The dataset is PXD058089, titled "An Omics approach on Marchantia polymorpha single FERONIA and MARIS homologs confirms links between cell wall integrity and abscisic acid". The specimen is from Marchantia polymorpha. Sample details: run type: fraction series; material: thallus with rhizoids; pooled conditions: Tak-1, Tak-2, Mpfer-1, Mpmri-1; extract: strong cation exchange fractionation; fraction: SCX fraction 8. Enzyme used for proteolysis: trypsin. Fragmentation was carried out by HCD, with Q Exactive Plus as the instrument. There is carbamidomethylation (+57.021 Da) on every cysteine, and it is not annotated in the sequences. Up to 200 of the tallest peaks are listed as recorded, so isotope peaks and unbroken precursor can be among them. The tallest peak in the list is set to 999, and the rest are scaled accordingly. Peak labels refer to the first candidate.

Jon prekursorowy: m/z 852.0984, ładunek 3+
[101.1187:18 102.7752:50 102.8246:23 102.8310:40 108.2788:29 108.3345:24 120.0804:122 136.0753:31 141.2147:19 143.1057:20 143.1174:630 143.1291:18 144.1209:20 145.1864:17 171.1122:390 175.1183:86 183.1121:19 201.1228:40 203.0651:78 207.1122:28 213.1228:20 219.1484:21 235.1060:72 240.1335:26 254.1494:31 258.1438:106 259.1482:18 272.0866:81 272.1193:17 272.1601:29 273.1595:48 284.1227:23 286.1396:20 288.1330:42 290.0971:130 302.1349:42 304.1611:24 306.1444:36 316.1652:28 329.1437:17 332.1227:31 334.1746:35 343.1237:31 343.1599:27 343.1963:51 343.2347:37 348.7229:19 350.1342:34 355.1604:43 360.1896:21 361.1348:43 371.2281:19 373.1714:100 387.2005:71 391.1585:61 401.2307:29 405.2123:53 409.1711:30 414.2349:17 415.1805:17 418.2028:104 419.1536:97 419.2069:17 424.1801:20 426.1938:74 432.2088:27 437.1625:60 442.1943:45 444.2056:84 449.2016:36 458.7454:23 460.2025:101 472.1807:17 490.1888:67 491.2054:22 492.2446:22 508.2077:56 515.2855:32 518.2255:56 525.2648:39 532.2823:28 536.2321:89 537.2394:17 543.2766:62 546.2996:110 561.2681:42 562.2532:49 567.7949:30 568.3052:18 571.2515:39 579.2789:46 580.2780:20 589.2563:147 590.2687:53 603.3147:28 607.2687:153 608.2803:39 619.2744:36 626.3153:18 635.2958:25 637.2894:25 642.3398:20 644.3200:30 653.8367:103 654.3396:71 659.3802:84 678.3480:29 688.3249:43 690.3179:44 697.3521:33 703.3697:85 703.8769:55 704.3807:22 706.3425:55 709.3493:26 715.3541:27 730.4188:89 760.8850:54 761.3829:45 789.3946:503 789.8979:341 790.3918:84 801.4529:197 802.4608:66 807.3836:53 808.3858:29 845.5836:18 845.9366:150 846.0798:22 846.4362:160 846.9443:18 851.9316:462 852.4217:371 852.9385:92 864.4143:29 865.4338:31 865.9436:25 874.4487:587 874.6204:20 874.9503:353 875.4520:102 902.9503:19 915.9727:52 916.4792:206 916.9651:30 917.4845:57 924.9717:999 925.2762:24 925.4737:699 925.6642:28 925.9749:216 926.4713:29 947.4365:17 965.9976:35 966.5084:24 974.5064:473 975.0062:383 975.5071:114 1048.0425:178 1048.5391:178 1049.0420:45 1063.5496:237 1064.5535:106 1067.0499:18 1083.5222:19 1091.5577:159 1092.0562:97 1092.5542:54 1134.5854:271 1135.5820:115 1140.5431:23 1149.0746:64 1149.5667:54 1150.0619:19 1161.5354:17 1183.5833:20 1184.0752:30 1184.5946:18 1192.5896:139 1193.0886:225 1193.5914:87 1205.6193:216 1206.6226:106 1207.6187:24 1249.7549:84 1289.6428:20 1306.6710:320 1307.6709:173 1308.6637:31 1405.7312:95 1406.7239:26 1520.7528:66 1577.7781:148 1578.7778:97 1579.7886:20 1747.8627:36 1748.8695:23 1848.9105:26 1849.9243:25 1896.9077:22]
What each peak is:
* 924.9717 = y18(2+)
* 925.4737 = y18(2+) 13C
* 143.1174 = a2
* 874.4487 = y17(2+)
* 789.3946 = y15(2+)
* 974.5064 = y19(2+)
* 171.1122 = b2
* 975.0062 = y19(2+) 13C
* 874.9503 = y17(2+) 13C
* 789.8979 = y15(2+) 13C
* 1306.6710 = y12
* 1134.5854 = y10
* 1063.5496 = y9
* 1193.0886 = y23(2+) 13C
* 1205.6193 = y11
* 925.9749 = y18(2+) 13C2
* 916.4792 = y8
* 801.4529 = y7
* 1048.0425 = y20(2+)
* 1048.5391 = y20(2+) 13C
* 1307.6709 = y12 13C
* 846.4362 = y16(2+) 13C
* 1091.5577 = y21(2+)
* 607.2687 = b6
* 845.9366 = y16(2+)
* 1577.7781 = y15
* 589.2563 = b6-H2O
* 1192.5896 = y23(2+)
* 290.0971 = int. SDS
* 120.0804 = imm(F)
* 1135.5820 = y10 13C
* 975.5071 = y19(2+) 13C2
* 546.2996 = y4
* 258.1438 = b3
* 1206.6226 = y11 13C
* 1064.5535 = y9 13C
* 418.2028 = y3
* 653.8367 = y12(2+)
* 875.4520 = y17(2+) 13C2
* 460.2025 = b5
* 373.1714 = b4
* 1092.0562 = y21(2+) 13C
* 1578.7778 = y15 13C
* 1405.7312 = y13
* 730.4188 = y6
* 1193.5914 = y23(2+) 13C2
* 175.1183 = y1
* 703.3697 = y13(2+)
* 659.3802 = y5
* 272.0866 = int. SDS-H2O
* 203.0651 = int. SD
* 235.1060 = int. SF
* 654.3396 = y12(2+) 13C
* 1520.7528 = y14
* 802.4608 = y7 13C
* 1149.0746 = y22(2+)
* 437.1625 = int. SDSF
* 917.4845 = y8 13C
* 703.8769 = y13(2+) 13C
* 706.3425 = b7
* 760.8850 = y14(2+)
* 1149.5667 = y22(2+) 13C
* 1092.5542 = y21(2+) 13C2
* 405.2123 = int. FVTG
* 807.3836 = b8
* 915.9727 = y18-H2O(2+)
* 343.1963 = int. VTAA
* 579.2789 = a6
* 442.1943 = b5-H2O
* 761.3829 = y14(2+) 13C
* 1049.0420 = y20(2+) 13C2
* 688.3249 = b7-H2O
* 355.1604 = b4-H2O
* 302.1349 = int. VSD
* 201.1228 = int. VT
* 449.2016 = int. DSFV
* 334.1746 = int. SFV
* 965.9976 = y19-NH3(2+)
* 350.1342 = int. DSF
* 332.1227 = int. DSF-H2O
* 254.1494 = int. TGI-H2O
* 1308.6637 = y12 13C2
* 865.4338 = y17-H2O(2+)
* 567.7949 = y10(2+)
* 1184.0752 = y23-H2O(2+) 13C
* 926.4713 = y18(2+) 13C3
* 864.4143 = b9
* 401.2307 = y7(2+)
* 808.3858 = b8 13C
* 272.1601 = int. TGI
* 532.2823 = y9(2+)
* 603.3147 = y11(2+)
* 207.1122 = int. SF-CO
* 316.1652 = int. SFV-H2O
* 432.2088 = a5
* 343.1599 = int. GIGD
* 240.1335 = b3-H2O
* 1406.7239 = y13 13C
* 304.1611 = y2
* 1207.6187 = y11 13C2
* 1140.5431 = y22-NH3(2+)
* 458.7454 = y8(2+)
* 284.1227 = int. VSD-H2O
* 704.3807 = y13(2+) 13C2
* 580.2780 = a6 13C
* 144.1209 = a2 13C
* 1579.7886 = y15 13C2
* 1183.5833 = y23-H2O(2+)
* 286.1396 = int. IGD
* 1289.6428 = y12-NH3
* 183.1121 = int. VT-H2O
* 371.2281 = int. VTGI
* 1150.0619 = y22(2+) 13C2
* 846.9443 = y16(2+) 13C2
* 259.1482 = b3 13C
* 419.2069 = y3 13C
Top hit: AVSDSFVTGIGDVTAAFDAALKNER (prob. 99%)
Modified residues: none
Molecular formula: C111H176N30O39
Calculated monoisotopic mass: 2553.2711 Da
Precursor error: +0.9 ppm
Share of listed intensity explained: 79%
Bonds covered: 23 of 24
Protein match: DUF7798 domain-containing protein (AXG93_2651s1210, A0A176WKM9)
Protein's organism: Marchantia polymorpha
Precursor neutral mass: 2553.273 Da
Order taken from the database: A1-V2